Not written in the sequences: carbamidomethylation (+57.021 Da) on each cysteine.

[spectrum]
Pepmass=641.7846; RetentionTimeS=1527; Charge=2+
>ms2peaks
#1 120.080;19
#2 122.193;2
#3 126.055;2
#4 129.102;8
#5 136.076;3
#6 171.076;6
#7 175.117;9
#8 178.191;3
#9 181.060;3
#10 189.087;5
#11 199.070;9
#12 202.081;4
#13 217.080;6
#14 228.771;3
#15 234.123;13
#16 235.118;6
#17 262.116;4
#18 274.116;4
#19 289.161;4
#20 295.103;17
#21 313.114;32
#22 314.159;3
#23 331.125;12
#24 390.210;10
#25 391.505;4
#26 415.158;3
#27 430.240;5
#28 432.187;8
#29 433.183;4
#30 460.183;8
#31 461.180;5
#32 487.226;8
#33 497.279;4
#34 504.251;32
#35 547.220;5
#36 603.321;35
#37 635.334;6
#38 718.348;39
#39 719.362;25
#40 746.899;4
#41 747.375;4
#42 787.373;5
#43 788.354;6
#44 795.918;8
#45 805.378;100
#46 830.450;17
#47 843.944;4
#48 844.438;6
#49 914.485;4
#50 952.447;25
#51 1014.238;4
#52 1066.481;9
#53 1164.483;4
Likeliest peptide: ESNFSDVNTNR - 99%
Monoisotopic mass: 1281.5586 Da
Precursor mass error: -3.0 ppm
Matched intensity: 69%
Protein match: G-protein coupled receptor-associated protein LMBRD2 (LMBRD2, Q68DH5)
Protein's organism: Homo sapiens
Observed mass: 1281.555 Da
Fragment annotation:
y7+: 805.378
y6+: 718.348
y5+: 603.321
y4+: 504.251
b3-H2O+: 313.114
y8+: 952.447
Imm-F: 120.080
internal NF-CO: 234.123
b3+: 331.125
y3+: 390.210
b2-H2O+: 199.070
y1+: 175.117
y9+: 1066.481
b4-H2O+: 460.183
y4-NH3+: 487.226
y7-NH3+: 788.354
b2+: 217.080
a2+: 189.087
y7-H2O+: 787.373
b5-H2O+: 547.220
internal NF: 262.116
y2+: 289.161
internal SN: 202.081

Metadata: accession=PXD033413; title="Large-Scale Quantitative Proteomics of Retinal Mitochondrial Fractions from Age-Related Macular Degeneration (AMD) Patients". Species sampled: Homo sapiens. Sample details: material: retinal pigment epithelium, organelle-enriched fraction; clinical group: early AMD (Minnesota Grading System stage 2). Digestion: trypsin. Data acquired on Orbitrap Fusion Lumos.